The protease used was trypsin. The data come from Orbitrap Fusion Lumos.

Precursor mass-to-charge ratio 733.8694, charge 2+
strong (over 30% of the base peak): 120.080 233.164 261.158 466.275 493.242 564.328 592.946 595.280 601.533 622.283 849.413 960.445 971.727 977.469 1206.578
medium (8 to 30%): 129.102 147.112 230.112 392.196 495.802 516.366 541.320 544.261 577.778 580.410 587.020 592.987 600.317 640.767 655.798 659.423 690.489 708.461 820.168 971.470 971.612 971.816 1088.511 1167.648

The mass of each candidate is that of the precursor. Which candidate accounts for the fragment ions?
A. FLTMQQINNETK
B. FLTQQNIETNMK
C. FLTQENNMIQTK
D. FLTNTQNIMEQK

B - FLTQQNIETNMK. Matched b and y ion counts: 4 for A, 8 for B, 4 for C and 3 for D.

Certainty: 99%
Ion assignments:
- 147.112: y1
- 392.196: y3
- 493.242: y4
- 622.283: y5
- 849.413: y7
- 977.469: y8
- 1206.578: y10
- 261.158: b2
- 129.102: y1-H2O
- 960.445: y8-NH3
- 1088.511: y9-NH3
- 544.261: y9-H2O^2
- 595.280: y10-NH3^2
- 600.317: b5-H2O
- 233.164: a2
- 230.112: int. TQ
- 120.080: immonium F